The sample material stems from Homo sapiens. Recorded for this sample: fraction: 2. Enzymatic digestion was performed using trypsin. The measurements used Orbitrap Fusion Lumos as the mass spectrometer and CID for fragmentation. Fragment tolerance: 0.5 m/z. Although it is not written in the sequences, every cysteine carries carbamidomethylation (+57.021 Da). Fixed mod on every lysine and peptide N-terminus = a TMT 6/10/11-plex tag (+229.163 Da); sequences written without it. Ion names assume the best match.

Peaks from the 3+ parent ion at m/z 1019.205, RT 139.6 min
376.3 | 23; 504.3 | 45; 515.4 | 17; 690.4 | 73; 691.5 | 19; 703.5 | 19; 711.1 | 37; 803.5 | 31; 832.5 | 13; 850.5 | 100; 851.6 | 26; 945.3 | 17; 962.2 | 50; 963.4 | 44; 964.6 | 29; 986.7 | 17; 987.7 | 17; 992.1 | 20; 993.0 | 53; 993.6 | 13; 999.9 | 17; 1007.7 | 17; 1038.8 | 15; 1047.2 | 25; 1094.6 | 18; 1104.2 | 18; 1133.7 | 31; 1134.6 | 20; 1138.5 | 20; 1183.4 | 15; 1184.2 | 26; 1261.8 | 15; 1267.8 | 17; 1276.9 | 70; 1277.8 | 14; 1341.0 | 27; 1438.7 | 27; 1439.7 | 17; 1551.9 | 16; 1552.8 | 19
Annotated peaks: 376.3 (y1+); 504.3 (y2+); 690.4 (y3+); 803.5 (y4+); 1133.7 (y7+); 1261.8 (y8+); 515.4 (b3+); 703.5 (b5+); 850.5 (b6+); 1094.6 (b8+); 1438.7 (b12+); 1551.9 (b13+); 962.2 (b16++); 1047.2 (b18++); 1183.4 (b20++); 1276.9 (b21++); 1341.0 (b22++); 832.5 (b6-H2O+); 711.1 (b12-H2O++); 1267.8 (b21-H2O++); 691.5 (y3+ isotope); 851.6 (b6+ isotope); 1134.6 (y7+ isotope); 1439.7 (b12+ isotope); 1552.8 (b13+ isotope)
Match: SVVSTFPM[Oxidation]GSTVLDQQLGCLWQK
Confidence: very likely
Protein match: WD repeat-containing protein 1 (WDR1, O75083); Taxon: Homo sapiens; Neutral mass: 3054.593 Da; Residues whose order the peaks leave open: S1-V3, S4-T5, P7-M8, G9-V12, D14-Q15, L17-G18